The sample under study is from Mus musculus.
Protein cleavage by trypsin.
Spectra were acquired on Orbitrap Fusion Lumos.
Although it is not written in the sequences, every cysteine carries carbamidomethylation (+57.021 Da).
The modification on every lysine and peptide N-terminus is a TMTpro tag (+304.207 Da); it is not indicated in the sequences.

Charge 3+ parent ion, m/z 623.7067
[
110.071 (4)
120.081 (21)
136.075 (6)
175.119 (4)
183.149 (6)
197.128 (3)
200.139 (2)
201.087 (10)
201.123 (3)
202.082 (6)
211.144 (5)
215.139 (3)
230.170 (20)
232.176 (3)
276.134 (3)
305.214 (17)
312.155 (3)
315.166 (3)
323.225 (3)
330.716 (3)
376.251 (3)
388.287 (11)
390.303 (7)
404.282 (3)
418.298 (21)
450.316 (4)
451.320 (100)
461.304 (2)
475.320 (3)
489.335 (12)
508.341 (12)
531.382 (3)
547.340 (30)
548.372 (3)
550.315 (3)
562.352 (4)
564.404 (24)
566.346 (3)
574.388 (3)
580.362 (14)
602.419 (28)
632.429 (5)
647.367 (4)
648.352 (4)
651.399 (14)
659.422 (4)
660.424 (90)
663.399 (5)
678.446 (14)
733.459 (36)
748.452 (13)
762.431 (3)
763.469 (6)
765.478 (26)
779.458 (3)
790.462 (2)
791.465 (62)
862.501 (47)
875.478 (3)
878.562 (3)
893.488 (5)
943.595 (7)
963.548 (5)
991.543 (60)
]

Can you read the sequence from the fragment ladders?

The precursor at m/z 623.7067 with charge 3+ has a neutral mass of 1868.098 Da.

y ladder, read from the C-terminal end, beginning with water plus a proton (19.018):
y1 451.320: +432.302 = K(+304.21)
y2 564.404: +113.084 = L/I
y3 678.446: +114.042 = N
y4 765.478: +87.032 = S
y5 878.562: +113.084 = L/I
The gap from the last y ion to the whole peptide (MH+) is 990.54, which corresponds to an unread stretch

b series, reading in from the N-terminus, initial value a proton (1.007):
b1 418.298: +417.291 = L/I with the terminal +304.21
b2 547.340: +129.042 = E
b3 660.424: +113.084 = L/I
b4 791.465: +131.041 = M
b5 862.501: +71.036 = A
b6 991.543: +129.042 = E

The sequence assigned to this spectrum is LELMAEISNLK, and its computed mass is 1868.094 Da. These steps cannot tell L from I.

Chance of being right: 0.99
Assignments: y1 at 451.320 | y2 at 564.404 | y3 at 678.446 | y4 at 765.478 | y5 at 878.562 | b1 at 418.298 | b2 at 547.340 | b3 at 660.424 | b4 at 791.465 | b5 at 862.501 | b6 at 991.543 | y4-NH3 at 748.452 | a1 at 390.303 | a3 at 632.429 | a4 at 763.469 | a6 at 963.548 | internal-AE at 201.087 | internal-IS at 201.123 | internal-SN at 202.082 | internal-ISN at 315.166 | tag ion at 305.214